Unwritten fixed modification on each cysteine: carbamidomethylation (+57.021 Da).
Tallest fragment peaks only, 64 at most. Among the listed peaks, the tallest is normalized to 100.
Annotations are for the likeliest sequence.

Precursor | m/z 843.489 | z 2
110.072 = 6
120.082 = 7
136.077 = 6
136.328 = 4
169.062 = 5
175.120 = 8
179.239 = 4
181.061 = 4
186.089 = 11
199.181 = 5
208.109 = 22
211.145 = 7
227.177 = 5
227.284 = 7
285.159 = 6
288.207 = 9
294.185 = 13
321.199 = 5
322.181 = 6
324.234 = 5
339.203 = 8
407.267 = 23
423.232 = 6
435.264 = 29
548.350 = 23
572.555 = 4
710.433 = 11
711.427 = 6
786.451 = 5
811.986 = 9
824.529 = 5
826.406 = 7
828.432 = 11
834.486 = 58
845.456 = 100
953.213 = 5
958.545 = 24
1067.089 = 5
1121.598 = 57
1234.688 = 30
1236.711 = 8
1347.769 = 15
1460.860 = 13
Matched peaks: 175.120 (y1), 288.207 (y2), 845.456 (y7), 423.232 (y7^2), 958.545 (y8), 1121.598 (y9), 1234.688 (y10), 1347.769 (y11), 1460.860 (y12), 339.203 (b3), 828.432 (y7-17), 208.109 (b2-18), 321.199 (b3-18), 322.181 (b3-17), 435.264 (b4-17), 548.350 (b5-17), 710.433 (b6-18), 834.486 (p-18^2), 199.181 (int IL-28), 211.145 (int PI), 227.177 (int IL), 136.077 (imm(Y))
Peptide: QPILIYIPPYAELR (99%)
Mods: none; Theoretical neutral mass: 1684.9552 Da; Cleavages seen: 8 of 13; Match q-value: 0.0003; From protein: Acetyl-CoA carboxylase 2 (ACACB, O00763); Protein's organism: Homo sapiens

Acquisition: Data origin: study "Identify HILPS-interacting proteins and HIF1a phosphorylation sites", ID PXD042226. The origin of the sample is Homo sapiens. The sample: material: RNA pull-down eluate; treatment: bait: biotinylated antisense HILPS RNA (control). Protease used: trypsin. The spectra come from Q Exactive, and fragmentation was by HCD.